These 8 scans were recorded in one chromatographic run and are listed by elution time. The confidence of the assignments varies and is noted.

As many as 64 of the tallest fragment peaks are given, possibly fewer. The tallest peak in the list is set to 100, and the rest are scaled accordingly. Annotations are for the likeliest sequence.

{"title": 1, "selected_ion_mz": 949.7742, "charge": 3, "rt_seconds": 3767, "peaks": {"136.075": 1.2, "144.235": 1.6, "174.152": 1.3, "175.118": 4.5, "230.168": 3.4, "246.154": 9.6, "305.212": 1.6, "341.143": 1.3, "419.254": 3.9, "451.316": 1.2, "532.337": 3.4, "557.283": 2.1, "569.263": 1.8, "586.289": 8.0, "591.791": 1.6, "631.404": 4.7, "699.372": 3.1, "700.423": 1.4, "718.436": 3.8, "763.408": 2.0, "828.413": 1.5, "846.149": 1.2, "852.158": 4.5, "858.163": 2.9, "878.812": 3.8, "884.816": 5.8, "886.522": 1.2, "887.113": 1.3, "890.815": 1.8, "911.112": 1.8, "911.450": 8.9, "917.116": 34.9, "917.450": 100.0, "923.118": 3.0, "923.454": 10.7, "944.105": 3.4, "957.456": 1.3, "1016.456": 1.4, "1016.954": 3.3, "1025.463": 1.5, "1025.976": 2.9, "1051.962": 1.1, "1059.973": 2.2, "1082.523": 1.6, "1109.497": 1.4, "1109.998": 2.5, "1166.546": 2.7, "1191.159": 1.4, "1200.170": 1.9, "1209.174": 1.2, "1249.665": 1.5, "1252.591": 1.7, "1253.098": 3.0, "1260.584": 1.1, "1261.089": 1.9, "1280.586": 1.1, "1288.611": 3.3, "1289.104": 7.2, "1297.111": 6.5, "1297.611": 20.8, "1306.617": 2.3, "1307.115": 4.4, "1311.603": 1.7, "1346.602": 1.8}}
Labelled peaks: [(175.118, "y1"), (246.154, "y2"), (586.289, "y6"), (699.372, "y7"), (828.413, "y8"), (957.456, "y9"), (557.283, "y10^2"), (419.254, "b1"), (532.337, "b2"), (631.404, "b3"), (718.436, "b4"), (886.522, "b6"), (569.263, "y6-17"), (591.791, "y11-98^2"), (1016.456, "y18-98^2"), (1059.973, "y19-98^2"), (1109.497, "y20-98^2"), (700.423, "b4-18"), (1082.523, "b16-98^2"), (1252.591, "b20-98^2"), (917.116, "p-98^3"), (944.105, "p-17^3"), (341.143, "int. PGGE"), (136.075, "imm Y"), (305.212, "cleaved tag"), (917.450, "p-98^3+i"), (1016.954, "y18-98^2+i"), (1109.998, "y20-98^2+i"), (1253.098, "b20-98^2+i")]
Ranking: {"[TMTpro]-NLVSPAYC[Carbamidomethyl]TQES[Phospho]REEIPGGEAR": "95%"}

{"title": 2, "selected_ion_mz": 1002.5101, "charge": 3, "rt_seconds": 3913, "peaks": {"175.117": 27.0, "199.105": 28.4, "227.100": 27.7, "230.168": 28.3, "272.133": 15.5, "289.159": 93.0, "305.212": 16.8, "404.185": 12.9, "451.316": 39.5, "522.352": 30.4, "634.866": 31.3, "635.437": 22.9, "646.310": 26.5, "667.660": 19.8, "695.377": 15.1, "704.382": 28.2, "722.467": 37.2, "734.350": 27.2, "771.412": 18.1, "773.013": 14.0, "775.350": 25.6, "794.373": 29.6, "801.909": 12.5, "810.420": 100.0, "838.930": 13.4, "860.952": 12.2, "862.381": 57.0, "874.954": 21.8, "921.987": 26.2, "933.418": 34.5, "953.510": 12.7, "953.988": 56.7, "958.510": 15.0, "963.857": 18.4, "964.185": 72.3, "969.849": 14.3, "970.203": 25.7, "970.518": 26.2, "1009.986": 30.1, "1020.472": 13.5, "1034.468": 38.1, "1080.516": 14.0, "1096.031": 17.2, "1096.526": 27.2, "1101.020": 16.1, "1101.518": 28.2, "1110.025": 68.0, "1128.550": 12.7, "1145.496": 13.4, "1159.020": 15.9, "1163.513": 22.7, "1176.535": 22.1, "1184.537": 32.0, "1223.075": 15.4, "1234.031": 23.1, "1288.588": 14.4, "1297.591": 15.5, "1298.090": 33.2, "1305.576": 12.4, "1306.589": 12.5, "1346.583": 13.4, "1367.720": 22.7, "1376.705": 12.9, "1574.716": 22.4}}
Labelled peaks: [(451.316, "y1"), (522.352, "y2"), (635.437, "y3"), (722.467, "y4"), (634.866, "b6^2"), (771.412, "b9^2"), (969.849, "p-98^3"), (305.212, "cleaved tag")]
Ranking: {"[TMTpro]-K[TMTpro]SSELDASDSSSS[Phospho]SNLSLAK[TMTpro]": "20%", "[TMTpro]-K[TMTpro]SSELDASDS[Phospho]SSSSNLSLAK[TMTpro]": "20%", "[TMTpro]-K[TMTpro]SSELDASDSSSSS[Phospho]NLSLAK[TMTpro]": "15%", "[TMTpro]-K[TMTpro]SSELDASDSSS[Phospho]SSNLSLAK[TMTpro]": "15%", "something unlisted": "30%"}

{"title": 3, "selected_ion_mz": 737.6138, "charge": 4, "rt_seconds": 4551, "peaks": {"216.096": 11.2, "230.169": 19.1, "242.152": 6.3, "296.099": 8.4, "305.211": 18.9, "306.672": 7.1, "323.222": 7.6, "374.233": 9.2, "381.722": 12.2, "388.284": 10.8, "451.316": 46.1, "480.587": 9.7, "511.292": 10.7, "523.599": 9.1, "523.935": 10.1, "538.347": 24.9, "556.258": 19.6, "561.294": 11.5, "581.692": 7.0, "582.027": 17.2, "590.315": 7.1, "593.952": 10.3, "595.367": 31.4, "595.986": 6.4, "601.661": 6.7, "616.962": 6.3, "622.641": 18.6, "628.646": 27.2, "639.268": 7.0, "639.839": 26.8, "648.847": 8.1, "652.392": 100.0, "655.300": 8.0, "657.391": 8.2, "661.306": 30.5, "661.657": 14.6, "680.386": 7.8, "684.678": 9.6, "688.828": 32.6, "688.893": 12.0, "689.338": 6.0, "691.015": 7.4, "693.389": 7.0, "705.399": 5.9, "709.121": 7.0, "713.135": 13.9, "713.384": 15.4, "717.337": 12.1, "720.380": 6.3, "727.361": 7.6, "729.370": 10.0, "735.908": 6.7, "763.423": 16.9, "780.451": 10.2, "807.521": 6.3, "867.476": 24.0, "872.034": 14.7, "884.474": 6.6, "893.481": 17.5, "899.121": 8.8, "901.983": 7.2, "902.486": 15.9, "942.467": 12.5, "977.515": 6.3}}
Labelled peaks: [(451.316, "y1"), (538.347, "y2"), (595.367, "y3"), (652.392, "y4"), (780.451, "y5"), (867.476, "y6"), (729.370, "b7^2"), (661.306, "b11^3"), (763.423, "y5-17"), (381.722, "y5-18^2"), (511.292, "b2-98"), (306.672, "b3-98^2"), (680.386, "b7-98^2"), (720.380, "b7-18^2"), (942.467, "b11-98^2"), (305.211, "cleaved tag")]
Ranking: {"[TMTpro]-S[Phospho]HTSLK[TMTpro]DELS[Phospho]DVSQGGSK[TMTpro]": "60%", "[TMTpro]-S[Phospho]HTS[Phospho]LK[TMTpro]DELSDVSQGGSK[TMTpro]": "30%", "something unlisted": "10%"}

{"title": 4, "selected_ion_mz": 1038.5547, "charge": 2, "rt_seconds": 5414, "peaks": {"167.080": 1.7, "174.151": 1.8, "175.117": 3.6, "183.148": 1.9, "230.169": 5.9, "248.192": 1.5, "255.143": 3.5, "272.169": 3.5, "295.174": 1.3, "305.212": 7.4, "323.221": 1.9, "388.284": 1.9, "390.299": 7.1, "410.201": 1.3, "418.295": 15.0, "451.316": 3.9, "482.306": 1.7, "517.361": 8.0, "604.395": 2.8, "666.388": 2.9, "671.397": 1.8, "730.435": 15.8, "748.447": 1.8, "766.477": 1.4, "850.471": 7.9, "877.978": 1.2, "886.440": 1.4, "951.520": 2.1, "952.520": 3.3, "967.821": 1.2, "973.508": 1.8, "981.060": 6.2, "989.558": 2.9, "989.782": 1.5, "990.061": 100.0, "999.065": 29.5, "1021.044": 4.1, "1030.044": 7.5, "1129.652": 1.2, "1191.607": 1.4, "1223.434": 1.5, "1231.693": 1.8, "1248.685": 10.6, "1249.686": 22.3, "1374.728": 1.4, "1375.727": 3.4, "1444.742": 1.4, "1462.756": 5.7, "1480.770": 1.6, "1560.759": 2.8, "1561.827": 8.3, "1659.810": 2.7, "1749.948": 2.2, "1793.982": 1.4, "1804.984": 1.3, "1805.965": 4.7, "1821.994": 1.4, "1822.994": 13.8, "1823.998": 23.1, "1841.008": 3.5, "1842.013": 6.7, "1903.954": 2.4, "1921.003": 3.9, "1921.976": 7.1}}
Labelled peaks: [(175.117, "y1"), (272.169, "y2"), (482.306, "y4"), (666.388, "y6"), (850.471, "y8"), (951.520, "y9"), (1248.685, "y12"), (418.295, "b1"), (517.361, "b2"), (604.395, "b3"), (255.143, "y2-17"), (1374.728, "y14-98"), (730.435, "b5-98"), (390.299, "a1"), (989.558, "p-98^2"), (1030.044, "p-17^2"), (305.212, "cleaved tag")]
Ranking: {"[TMTpro]-IVSGS[Phospho]PISTPSPSPLPR": "90%", "[TMTpro]-IVSGSPIS[Phospho]TPSPSPLPR": "5%"}

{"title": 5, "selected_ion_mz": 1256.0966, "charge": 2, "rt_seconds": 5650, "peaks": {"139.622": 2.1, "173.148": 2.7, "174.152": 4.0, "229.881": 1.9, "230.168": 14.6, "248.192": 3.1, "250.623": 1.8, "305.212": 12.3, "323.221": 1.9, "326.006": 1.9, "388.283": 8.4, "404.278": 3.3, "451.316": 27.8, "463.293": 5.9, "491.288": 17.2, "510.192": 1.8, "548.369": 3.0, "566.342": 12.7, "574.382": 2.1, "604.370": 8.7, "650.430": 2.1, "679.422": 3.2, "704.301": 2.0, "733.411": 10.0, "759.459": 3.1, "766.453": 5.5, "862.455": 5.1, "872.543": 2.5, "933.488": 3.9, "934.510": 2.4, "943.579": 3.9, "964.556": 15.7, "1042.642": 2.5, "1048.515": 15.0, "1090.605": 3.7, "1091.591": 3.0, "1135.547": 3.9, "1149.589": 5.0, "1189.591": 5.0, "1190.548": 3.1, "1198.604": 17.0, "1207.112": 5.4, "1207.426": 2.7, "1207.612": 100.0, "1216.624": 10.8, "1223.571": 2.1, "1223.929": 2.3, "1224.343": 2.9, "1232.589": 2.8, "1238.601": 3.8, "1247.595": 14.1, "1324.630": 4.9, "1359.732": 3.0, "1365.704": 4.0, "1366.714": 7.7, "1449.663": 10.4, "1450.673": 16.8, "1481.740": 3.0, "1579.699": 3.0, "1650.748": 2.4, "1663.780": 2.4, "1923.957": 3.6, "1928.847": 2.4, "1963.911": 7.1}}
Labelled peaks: [(451.316, "y1"), (566.342, "y2"), (679.422, "y3"), (766.453, "y4"), (964.556, "y6"), (491.288, "b1"), (604.370, "b2"), (733.411, "b3"), (862.455, "b4"), (933.488, "b5"), (1048.515, "b6"), (1135.547, "b7"), (1365.704, "y11-98"), (1449.663, "b11-98"), (463.293, "a1"), (1207.112, "p-98^2"), (305.212, "cleaved tag"), (1450.673, "b11-98+i")]
Ranking: {"[TMTpro]-WLEEADSSTGS[Phospho]PTSIDK[TMTpro]": "90%", "[TMTpro]-WLEEADSS[Phospho]TGSPTSIDK[TMTpro]": "5%"}

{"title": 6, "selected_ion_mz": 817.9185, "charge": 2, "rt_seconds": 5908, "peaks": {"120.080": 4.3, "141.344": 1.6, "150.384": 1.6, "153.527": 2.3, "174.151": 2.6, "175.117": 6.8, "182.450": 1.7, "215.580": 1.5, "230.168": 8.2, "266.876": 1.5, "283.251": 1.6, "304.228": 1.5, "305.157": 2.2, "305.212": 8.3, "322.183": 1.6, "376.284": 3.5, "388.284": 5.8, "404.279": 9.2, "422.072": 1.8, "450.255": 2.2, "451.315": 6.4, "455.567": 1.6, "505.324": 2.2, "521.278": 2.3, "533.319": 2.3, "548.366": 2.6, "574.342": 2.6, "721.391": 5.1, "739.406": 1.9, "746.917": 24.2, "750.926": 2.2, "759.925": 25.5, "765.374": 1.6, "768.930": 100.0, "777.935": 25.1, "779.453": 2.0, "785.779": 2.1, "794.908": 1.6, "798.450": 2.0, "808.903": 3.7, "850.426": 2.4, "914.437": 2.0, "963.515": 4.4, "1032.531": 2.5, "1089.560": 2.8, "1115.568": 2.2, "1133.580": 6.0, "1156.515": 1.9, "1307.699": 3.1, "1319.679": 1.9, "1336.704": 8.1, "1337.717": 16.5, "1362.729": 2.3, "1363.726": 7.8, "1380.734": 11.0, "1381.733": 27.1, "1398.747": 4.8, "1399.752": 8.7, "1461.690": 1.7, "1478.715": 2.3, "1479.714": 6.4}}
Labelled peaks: [(175.117, "y1"), (322.183, "y2"), (521.278, "y4"), (721.391, "y6"), (850.426, "y7"), (963.515, "y8"), (404.279, "b1"), (505.324, "b2"), (914.437, "b5"), (305.157, "y2-17"), (1032.531, "y9-98"), (1133.580, "y10-98"), (574.342, "b3-98"), (376.284, "a1"), (768.930, "p-98^2"), (120.080, "imm F"), (305.212, "cleaved tag")]
Ranking: {"[TMTpro]-VTS[Phospho]LETVAQFR": "99%"}

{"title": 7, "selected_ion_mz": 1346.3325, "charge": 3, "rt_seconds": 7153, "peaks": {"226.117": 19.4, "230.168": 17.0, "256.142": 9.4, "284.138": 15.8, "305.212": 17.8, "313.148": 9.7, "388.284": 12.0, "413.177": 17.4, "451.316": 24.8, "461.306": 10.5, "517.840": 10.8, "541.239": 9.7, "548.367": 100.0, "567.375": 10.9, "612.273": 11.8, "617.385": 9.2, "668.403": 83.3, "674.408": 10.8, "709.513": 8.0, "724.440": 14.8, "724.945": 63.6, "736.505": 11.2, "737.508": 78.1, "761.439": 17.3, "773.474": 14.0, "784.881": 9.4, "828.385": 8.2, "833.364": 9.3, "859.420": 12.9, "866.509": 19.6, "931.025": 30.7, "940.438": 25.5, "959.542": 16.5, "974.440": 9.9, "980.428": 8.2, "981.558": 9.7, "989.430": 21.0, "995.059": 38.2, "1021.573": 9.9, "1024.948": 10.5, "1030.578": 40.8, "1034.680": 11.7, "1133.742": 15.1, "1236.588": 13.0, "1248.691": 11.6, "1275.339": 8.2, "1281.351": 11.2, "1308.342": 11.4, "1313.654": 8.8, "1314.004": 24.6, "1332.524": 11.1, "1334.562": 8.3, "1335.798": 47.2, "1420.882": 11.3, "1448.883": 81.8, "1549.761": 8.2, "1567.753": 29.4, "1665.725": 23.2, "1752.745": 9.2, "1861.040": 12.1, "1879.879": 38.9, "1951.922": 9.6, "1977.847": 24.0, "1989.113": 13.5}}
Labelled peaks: [(451.316, "y1"), (548.367, "y2"), (859.420, "y5"), (974.440, "y6"), (1334.562, "y10"), (1665.725, "y13"), (833.364, "y13^2"), (1752.745, "y14"), (1977.847, "y16"), (989.430, "y16^2"), (1024.948, "y17^2"), (737.508, "b1"), (1034.680, "b4"), (517.840, "b4^2"), (1133.742, "b5"), (567.375, "b5^2"), (1335.798, "b7"), (668.403, "b7^2"), (1448.883, "b8"), (724.945, "b8^2"), (773.474, "b9^2"), (866.509, "b10^2"), (1861.040, "b11"), (931.025, "b11^2"), (959.542, "b12^2"), (1989.113, "b13"), (995.059, "b13^2"), (1030.578, "b14^2"), (617.385, "y3-98"), (674.408, "y4-98"), (761.439, "y5-98"), (1236.588, "y10-98"), (1567.753, "y13-98"), (1879.879, "y16-98"), (940.438, "y16-98^2"), (980.428, "y16-18^2"), (1021.573, "b14-18^2"), (709.513, "a1"), (1420.882, "a8"), (226.117, "int. PQ"), (256.142, "int. PW-28"), (284.138, "int. PW"), (313.148, "int. PQS"), (413.177, "int. PWE"), (541.239, "int. PWEGA"), (612.273, "int. PWEGAA"), (305.212, "cleaved tag")]
Ranking: {"[TMTpro]-K[TMTpro]PSLVSDLPWEGAAPQSPSFSGSEDSGS[Phospho]PK[TMTpro]": "98%"}

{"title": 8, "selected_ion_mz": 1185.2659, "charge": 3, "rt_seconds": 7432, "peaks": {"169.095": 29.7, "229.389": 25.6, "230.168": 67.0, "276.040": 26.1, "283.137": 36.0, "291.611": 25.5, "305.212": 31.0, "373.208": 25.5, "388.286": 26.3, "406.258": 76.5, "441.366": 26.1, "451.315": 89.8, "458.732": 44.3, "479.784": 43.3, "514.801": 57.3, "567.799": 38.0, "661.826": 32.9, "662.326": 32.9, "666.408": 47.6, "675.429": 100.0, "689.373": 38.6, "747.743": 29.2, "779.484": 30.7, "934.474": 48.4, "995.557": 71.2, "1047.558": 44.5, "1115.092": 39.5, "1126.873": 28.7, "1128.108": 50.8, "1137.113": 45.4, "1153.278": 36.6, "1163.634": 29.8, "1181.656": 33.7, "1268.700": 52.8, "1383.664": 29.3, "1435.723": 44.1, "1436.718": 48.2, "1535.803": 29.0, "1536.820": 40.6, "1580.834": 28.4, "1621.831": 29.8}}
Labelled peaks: [(451.315, "y1"), (666.408, "y3"), (779.484, "y4"), (995.557, "y6"), (1181.656, "y8"), (1268.700, "y9"), (406.258, "b1"), (689.373, "b4"), (934.474, "b7"), (1047.558, "b8"), (1435.723, "b12"), (1621.831, "b14"), (1163.634, "y8-18"), (373.208, "int. VSVS"), (305.212, "cleaved tag"), (1436.718, "b12+i")]
Ranking: {"[TMTpro]-TPGESSAISMGIVSVSS[Phospho]PDVSSVSELTNK[TMTpro]": "65%", "[TMTpro]-TPGESSAISMGIVSVS[Phospho]SPDVSSVSELTNK[TMTpro]": "20%", "something unlisted": "15%"}

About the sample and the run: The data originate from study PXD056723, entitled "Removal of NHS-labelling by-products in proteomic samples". The study covers Homo sapiens and Bos taurus. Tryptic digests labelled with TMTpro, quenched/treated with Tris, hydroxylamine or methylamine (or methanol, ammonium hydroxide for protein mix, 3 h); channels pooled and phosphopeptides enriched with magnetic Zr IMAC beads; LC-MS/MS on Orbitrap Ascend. Conditions of this sample: strain: Expi293; material: cell line tryptic peptides; treatment: pooled quench conditions; extract: phosphopeptide enriched (Zr IMAC); pooled channels: Tris, hydroxylamine, methylamine quench. The sample was digested using trypsin. Acquisition: HCD on Orbitrap Ascend.